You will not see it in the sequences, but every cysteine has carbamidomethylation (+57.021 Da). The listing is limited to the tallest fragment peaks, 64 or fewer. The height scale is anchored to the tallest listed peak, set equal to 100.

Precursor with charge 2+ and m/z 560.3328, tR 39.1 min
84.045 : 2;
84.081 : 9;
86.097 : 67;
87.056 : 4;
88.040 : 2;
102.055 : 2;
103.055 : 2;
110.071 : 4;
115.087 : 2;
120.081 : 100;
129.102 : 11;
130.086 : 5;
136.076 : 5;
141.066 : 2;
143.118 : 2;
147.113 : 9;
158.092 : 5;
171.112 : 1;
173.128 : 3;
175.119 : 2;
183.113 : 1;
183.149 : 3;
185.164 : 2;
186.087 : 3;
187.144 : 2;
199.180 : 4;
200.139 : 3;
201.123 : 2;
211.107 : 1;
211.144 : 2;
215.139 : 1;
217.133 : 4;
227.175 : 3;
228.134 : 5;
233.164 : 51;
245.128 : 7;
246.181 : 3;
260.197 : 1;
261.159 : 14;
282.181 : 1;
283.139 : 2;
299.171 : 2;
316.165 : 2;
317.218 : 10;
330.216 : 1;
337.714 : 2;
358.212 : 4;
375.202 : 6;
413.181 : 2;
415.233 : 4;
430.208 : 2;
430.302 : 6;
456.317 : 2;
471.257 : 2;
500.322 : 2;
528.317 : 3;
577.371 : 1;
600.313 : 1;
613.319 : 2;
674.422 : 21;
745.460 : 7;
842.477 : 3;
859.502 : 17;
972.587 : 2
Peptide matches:
#1 FLNAPFIGLK [very strong]
Formula: C56H86N12O12
Error: +2.0 ppm
Backbone bonds with an ion: 9 of 9
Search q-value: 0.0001
From protein: Binding-protein-dependent transport systems inner membrane component (Cthe_1019, A3DE72)
Organism: Acetivibrio thermocellus
Residues the ladder does not order: none
Fragment annotation: imm. K-NH3 84.081 | imm. L/I 86.097 | imm. N 87.056 | imm. F 120.081 | y1-H2O 129.102 | y1-NH3 130.086 | int. IG-CO 143.118 | y1 147.113 | int. NA-CO 158.092 | int. IG 171.112 | int. NA 186.087 | int. LN-CO 200.139 | int. PF-CO 217.133 | int. LN 228.134 | a2 233.164 | int. PF 245.128 | y2 260.197 | b2 261.159 | int. NAP 283.139 | int. LNA 299.171 | int. APF 316.165 | y3 317.218 | y6++ 337.714 | int. PFI 358.212 | b3 375.202 | int. PFIG 415.233 | int. NAPF 430.208 | y4 430.302 | int. PFIGL 528.317 | y5 577.371 | y6 674.422 | y7 745.460 | y8-NH3 842.477 | y8 859.502 | y9 972.587

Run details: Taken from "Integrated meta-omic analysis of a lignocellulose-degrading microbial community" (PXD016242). Conditions of this sample: organism: SEM1b microbial consortium (Ruminiclostridium thermocellum, Coprothermobacter proteolyticus, Methanothermobacter thermautotrophicus and others); material: cells from culture; medium: spruce cellulose medium; time: 13 h. Proteolysis was carried out with trypsin. Which instrument and fragmentation? Q Exactive and HCD.